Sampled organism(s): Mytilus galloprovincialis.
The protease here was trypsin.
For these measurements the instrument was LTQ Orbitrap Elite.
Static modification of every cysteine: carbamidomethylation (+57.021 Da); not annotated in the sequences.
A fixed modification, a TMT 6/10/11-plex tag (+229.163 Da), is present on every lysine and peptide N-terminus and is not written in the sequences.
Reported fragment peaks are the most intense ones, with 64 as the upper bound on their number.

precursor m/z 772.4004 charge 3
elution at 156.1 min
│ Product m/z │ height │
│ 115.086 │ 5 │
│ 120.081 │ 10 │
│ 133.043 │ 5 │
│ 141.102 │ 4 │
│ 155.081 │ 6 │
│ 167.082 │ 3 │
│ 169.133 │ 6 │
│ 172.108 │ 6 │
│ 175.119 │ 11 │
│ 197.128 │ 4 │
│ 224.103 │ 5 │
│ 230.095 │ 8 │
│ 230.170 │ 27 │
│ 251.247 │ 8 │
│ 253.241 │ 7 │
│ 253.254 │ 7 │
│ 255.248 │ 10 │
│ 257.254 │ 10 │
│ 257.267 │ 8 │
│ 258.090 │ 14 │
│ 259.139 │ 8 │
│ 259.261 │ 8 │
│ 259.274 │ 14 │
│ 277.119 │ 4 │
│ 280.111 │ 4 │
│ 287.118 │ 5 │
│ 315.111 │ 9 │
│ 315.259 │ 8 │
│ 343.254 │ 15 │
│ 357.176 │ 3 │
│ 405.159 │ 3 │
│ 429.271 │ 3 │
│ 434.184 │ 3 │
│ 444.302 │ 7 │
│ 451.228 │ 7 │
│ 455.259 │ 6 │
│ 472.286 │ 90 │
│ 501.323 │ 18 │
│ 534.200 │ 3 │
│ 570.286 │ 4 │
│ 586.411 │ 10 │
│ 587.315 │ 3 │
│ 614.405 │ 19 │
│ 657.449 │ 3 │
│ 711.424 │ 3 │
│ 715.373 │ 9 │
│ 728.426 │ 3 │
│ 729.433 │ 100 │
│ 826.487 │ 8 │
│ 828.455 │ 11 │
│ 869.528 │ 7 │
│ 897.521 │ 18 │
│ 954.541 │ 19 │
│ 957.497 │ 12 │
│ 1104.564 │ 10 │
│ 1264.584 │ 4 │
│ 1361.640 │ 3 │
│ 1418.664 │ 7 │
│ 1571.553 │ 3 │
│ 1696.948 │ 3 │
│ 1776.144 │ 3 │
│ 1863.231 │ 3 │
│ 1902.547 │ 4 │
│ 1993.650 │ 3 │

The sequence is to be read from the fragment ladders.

Neutral mass 2314.179 Da (precursor m/z 772.4004, 3+).

y ladder (C-terminus first), start = water + proton (19.018):
y1 175.119: +156.101 = R
y? 472.286: +297.167 = a gap of unknown composition
y? 587.315: +115.029 = D
y? 715.373: +128.058 = Q
y? 828.455: +113.082 = L/I
y? 957.497: +129.042 = E
y? 1104.564: +147.067 = F
y? 1264.584: +160.020 = C(+57.02)
y? 1361.640: +97.056 = P
y? 1418.664: +57.024 = G
The whole peptide (MH+) lies 896.52 above the last y ion, matching a gap of unknown composition

b series, N-terminal end first, starting from the mass of a proton (1.007):
b1 343.254: +342.247 = L/I with the terminal +229.16
b2 444.302: +101.048 = T
b3 501.323: +57.021 = G
b4 614.405: +113.082 = L/I
b5 729.433: +115.028 = D
b6 826.487: +97.054 = P
b7 897.521: +71.034 = A
b8 954.541: +57.020 = G

From these steps alone: LTGLDPAGPCFELQD<gap 297.167>R. Read L as L or I.

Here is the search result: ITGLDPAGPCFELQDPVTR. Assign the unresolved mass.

297.167 Da is PVT, whose residues add up to 297.169.
Whole peptide: calculated 2314.183 Da, measured 2314.179.

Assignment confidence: 99%
Peak assignments:
120.081 → F immonium
133.043 → C(cam) immonium
155.081 → internal GP
169.133 → internal PV-CO
175.119 → y1
197.128 → internal PV
230.095 → internal PC-CO
230.170 → cleaved tag
258.090 → internal PC
259.139 → y2-NH3
277.119 → internal FE
315.111 → internal GPC
315.259 → a1
343.254 → b1
357.176 → internal LQD
405.159 → internal PCF
444.302 → b2
455.259 → y4-NH3
472.286 → y4
501.323 → b3
534.200 → internal PCFE
570.286 → y5-NH3
586.411 → a4
587.315 → y5
614.405 → b4
711.424 → b5-H2O
715.373 → y6
729.433 → b5
826.487 → b6
828.455 → y7
869.528 → a7
897.521 → b7
954.541 → b8
957.497 → y8
1104.564 → y9
1264.584 → y10
1361.640 → y11
1418.664 → y12